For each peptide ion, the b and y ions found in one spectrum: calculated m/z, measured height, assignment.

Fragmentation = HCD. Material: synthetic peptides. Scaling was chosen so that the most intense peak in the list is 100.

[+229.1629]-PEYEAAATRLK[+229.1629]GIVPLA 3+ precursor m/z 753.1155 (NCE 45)
203.139 50 y2
300.192 86 y3
327.223 4 b1
399.260 6 y4
456.266 100 b2
609.819 11 b9^2
619.329 46 b3
748.371 79 b4
819.409 70 b5
844.990 11 b11^2
873.501 42 b12^2
890.446 48 b6
901.541 7 y15^2
930.043 22 b13^2
961.483 27 b7
966.062 8 y16^2
1062.531 8 b8
1331.716 7 b10

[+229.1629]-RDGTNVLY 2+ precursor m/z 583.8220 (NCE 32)
182.081 20 y1
295.165 17 y2
330.187 2 b4^2
386.271 4 b1
387.209 94 b5^2
436.743 100 b6^2
493.285 73 b7^2
501.298 7 b2
659.367 2 b4
773.410 49 b5
872.479 42 b6
985.563 8 b7

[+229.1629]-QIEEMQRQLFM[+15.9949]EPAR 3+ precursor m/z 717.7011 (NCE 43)
120.081 24 imm(F)
175.119 100 y1
246.156 4 y2
343.209 97 y3
358.229 64 b1
471.313 29 b2
472.251 11 y4
572.803 15 b7^2
600.355 32 b3
619.287 1 y5
636.832 17 b8^2
693.374 17 b9^2
729.398 45 b4
766.908 11 b10^2
840.426 1 b11^2
860.439 12 b5
953.474 1 b13^2
988.497 8 b6
1007.498 2 y8
1144.598 1 b7

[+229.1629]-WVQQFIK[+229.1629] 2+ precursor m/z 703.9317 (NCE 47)
376.276 64 y1
416.250 100 b1
489.360 24 y2
515.318 37 b2
636.428 17 y3
643.377 28 b3
764.487 6 y4
771.435 18 b4
892.545 3 y5
918.503 6 b5
991.614 2 y6
1031.588 1 b6

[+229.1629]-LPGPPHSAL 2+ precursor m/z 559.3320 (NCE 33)
132.102 2 y1
203.139 2 y2
290.171 2 y3
343.254 41 b1
414.750 100 b6^2
427.230 4 y4
440.307 1 b2
458.266 94 b7^2
493.785 34 b8^2
497.328 84 b3
524.283 6 y5
594.381 10 b4
621.336 8 y6
691.434 1 b5
775.410 12 y8
828.493 4 b6

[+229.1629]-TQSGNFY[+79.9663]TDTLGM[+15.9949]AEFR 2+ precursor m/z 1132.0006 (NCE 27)
175.119 38 y1
322.187 78 y2
331.218 35 b1
451.230 14 y3
459.276 58 b2
522.267 17 y4
546.308 30 b3
603.330 16 b4
717.373 22 b5
726.324 31 y6
839.408 11 y7
864.441 15 b6
940.456 100 y8
1055.483 11 y9
1107.471 22 b7
1156.530 10 y10
1208.519 7 b8
1323.546 88 b9
1399.560 10 y11
1424.593 5 b10
1537.677 16 b11
1546.628 7 y12
1594.699 5 b12
1717.693 7 y14
1804.725 9 y15
1941.814 9 b15

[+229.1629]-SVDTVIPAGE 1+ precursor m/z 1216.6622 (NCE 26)
373.172 4 y4
416.271 3 b2
486.256 2 y5
531.298 10 b3
632.345 6 b4
731.414 35 b5
844.498 100 b6
941.551 1 b7
1012.588 5 b8
1069.609 2 b9

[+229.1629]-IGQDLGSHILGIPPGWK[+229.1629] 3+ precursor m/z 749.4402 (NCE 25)
358.718 3 y4^2
376.276 2 y1
407.245 84 y5^2
519.282 40 b8^2
575.825 37 b9^2
619.377 4 y3
632.367 26 b10^2
643.361 4 b4
660.877 97 b11^2
716.429 12 y4
717.419 81 b12^2
765.946 3 b13^2
802.480 2 y13^2
813.482 100 y5
900.499 3 b7
926.566 2 y6
983.588 8 y7
1037.558 2 b8
1096.672 6 y8
1320.747 1 b11
1433.847 9 y11

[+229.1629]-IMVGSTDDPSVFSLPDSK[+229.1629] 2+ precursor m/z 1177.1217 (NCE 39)
343.254 51 b1
376.276 28 y1
463.308 73 y2
474.295 64 b2
573.363 30 b3
630.385 23 b4
675.387 100 y4
717.417 14 b5
788.472 13 y5
875.504 9 y6
933.491 21 b7
1022.572 13 y7
1048.518 70 b8
1232.603 8 b10
1305.725 17 y10
1331.671 4 b11

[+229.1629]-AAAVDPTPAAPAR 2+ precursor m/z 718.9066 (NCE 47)
175.119 43 y1
246.156 3 y2
301.207 62 b1
343.209 25 y3
372.244 70 b2
414.246 12 y4
443.282 72 b3
485.283 3 y5
542.350 25 b4
582.336 22 y6
657.377 79 b5
683.383 3 y7
754.430 3 b6
780.436 100 y8
855.477 6 b7

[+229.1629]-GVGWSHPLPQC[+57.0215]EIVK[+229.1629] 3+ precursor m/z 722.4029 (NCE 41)
287.192 8 b1
376.276 53 y1
386.260 15 b2
427.230 24 b6^2
443.282 27 b3
475.344 47 y2
475.756 5 b7^2
532.298 4 b8^2
551.810 4 y7^2
588.428 24 y3
629.361 46 b4
644.854 1 b10^2
716.393 100 b5
789.390 1 b12^2
853.452 28 b6
877.501 26 y5
950.505 3 b7
1005.560 5 y6
1063.589 3 b8
1102.613 21 y7
1215.697 2 y8
1288.700 1 b10
1312.750 1 y9

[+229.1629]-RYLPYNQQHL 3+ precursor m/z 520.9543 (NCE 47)
132.102 6 y1
193.639 46 b1^2
269.161 59 y2
275.171 22 b2^2
331.713 97 b3^2
380.239 80 b4^2
386.271 35 b1
461.771 70 b5^2
518.792 100 b6^2
549.335 18 b2
582.822 31 b7^2
639.321 2 y5
646.851 3 b8^2
662.419 28 b3
759.471 5 b4
922.535 13 b5
1036.578 25 b6
1164.636 3 b7